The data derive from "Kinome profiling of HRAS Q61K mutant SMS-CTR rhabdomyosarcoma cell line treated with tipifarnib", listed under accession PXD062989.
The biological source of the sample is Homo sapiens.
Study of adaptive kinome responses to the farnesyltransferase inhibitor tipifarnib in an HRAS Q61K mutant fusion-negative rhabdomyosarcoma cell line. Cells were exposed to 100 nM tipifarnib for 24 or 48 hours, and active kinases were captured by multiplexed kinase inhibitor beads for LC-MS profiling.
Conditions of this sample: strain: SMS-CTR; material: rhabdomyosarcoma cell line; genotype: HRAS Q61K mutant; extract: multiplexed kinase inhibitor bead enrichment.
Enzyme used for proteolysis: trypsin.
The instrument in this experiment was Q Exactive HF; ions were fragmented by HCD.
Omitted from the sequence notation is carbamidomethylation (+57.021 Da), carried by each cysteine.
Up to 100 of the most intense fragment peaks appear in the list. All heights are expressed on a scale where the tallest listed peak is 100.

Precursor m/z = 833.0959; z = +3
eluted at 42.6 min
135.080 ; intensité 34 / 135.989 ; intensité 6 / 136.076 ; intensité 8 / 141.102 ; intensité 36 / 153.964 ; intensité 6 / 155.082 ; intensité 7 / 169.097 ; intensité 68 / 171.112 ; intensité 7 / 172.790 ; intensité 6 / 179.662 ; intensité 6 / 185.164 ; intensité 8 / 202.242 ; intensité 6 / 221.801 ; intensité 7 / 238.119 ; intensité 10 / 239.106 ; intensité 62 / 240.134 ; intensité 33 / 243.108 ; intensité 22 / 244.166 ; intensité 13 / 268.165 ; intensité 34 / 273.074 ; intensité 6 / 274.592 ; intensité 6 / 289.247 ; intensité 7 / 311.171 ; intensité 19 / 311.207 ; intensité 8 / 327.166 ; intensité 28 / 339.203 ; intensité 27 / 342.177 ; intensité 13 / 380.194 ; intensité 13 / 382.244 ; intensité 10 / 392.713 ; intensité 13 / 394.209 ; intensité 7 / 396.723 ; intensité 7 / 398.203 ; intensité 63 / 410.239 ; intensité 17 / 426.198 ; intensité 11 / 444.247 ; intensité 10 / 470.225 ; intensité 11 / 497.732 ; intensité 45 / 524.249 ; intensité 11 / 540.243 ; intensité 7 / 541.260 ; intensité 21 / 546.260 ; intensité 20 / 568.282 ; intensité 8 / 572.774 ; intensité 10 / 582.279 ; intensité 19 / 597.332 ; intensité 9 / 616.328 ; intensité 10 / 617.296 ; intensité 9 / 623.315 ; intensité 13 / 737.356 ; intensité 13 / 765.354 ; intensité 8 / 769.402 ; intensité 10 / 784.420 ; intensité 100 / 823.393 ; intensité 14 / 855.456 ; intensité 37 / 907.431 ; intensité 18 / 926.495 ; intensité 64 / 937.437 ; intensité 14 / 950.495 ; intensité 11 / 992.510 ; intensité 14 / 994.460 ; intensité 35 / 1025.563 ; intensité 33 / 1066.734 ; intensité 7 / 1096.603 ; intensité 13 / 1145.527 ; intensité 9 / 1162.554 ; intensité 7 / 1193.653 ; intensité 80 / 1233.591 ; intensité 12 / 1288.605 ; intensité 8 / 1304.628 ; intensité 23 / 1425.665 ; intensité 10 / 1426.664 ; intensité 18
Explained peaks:
244.17  y2
444.25  y4
616.33  y6
784.42  y8
392.71  y8^2
855.46  y9
926.50  y10
1025.56  y11
1096.60  y12
1193.65  y13
597.33  y13^2
327.17  b4
398.20  b5
623.32  b7
823.39  b9
937.44  b10
994.46  b11
1162.55  b13
1233.59  b14
1304.63  b15
238.12  b3-18
380.19  b5-18
1145.53  b13-17
141.10  AP-28 internal
155.08  GP internal
169.10  AP internal
171.11  AV internal
240.13  AAP internal
268.17  PAV internal
311.17  AAAP internal
339.20  APAV internal
410.24  PAVAA internal
426.20  PQAE internal
470.23  PAATE internal
540.24  PQAEN internal
541.26  PAATEA internal
Candidate peptides: {"PSAAAPQAENGPAAAPAVAAPAATEAPK": "very high"}
Elemental formula: C108H173N31O37 | Calculated mass: 2496.2609 Da | Mass error: +2.0 ppm | Explained intensity: 66% | Bonds covered: 17 of 27 | From protein: Spliceosome associated factor 3, U4/U6 recycling protein (SART3, Q15020) | Protein positions: 923-950 | Protein's organism: Homo sapiens | Observed mass: 2496.266 Da | Order not shown by the fragments: P1-A4, P6-Q7, A8-E9, P12-A13, P21-A22, A23-T24, E25-A26, P27-K28